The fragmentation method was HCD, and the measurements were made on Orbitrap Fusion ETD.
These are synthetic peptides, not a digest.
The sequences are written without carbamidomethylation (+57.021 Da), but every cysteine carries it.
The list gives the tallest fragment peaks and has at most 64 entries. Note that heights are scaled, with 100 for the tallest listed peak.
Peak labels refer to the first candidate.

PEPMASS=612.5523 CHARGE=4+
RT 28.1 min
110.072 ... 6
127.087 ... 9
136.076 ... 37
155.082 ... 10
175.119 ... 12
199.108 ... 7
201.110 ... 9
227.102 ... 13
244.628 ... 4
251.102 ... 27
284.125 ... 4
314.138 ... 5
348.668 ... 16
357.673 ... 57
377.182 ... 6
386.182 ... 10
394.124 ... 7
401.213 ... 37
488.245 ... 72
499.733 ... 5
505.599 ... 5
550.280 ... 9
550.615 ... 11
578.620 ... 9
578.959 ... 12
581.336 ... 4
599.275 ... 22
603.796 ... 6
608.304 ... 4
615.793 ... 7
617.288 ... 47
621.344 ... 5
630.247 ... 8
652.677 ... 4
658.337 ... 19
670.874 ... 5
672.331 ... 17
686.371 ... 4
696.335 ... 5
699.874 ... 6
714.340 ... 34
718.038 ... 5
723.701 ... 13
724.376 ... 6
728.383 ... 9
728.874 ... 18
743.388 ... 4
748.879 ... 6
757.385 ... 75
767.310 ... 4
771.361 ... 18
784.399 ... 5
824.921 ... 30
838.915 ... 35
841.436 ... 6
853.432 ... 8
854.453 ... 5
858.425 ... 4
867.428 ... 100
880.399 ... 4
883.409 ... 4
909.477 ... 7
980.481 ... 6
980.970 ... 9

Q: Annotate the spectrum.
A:
175.119,y_1
401.213,y_3
201.110,y_3(2+)
488.245,y_4
244.628,y_4(2+)
617.288,y_5
714.340,y_6
357.673,y_6(2+)
771.361,y_7
386.182,y_7(2+)
784.399,y_14(2+)
909.477,y_16(2+)
723.701,y_19(3+)
394.124,b_3
630.247,b_5
767.310,b_6
880.399,b_7
615.793,b_10(2+)
672.331,b_11(2+)
728.874,b_12(2+)
757.385,b_13(2+)
838.915,b_14(2+)
867.428,b_15(2+)
578.620,b_15(3+)
980.481,b_17(2+)
599.275,y_5-H2O
696.335,y_6-H2O
348.668,y_6-H2O(2+)
377.182,y_7-H2O(2+)
748.879,b_13-NH3(2+)
858.425,b_15-H2O(2+)
251.102,a_2
127.087,internal-GP-CO
155.082,internal-GP
199.108,internal-PE-CO
227.102,internal-PE
284.125,internal-GPE
314.138,internal-PES
110.072,immonium H
136.076,immonium Y
578.959,b_15(3+) isotope
980.970,b_17(2+) isotope

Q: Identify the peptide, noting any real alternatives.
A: {"DYDVHHLHRGLLGYGPESPER": "very high, 99%"}

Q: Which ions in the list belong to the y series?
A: y1, y3, y4, y5, y6, y7, y14, y16 and y19.

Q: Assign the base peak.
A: The signal at m/z 867.428 is annotated b_15(2+): the first 15 residues (DYDVHHLHRGLLGYG), charge 2+.

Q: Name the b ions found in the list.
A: b3, b5, b6, b7, b10, b11, b12, b13, b14, b15 and b17.

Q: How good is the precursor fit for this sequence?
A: The mass error is +0.9 ppm, as the calculated m/z is 612.5517.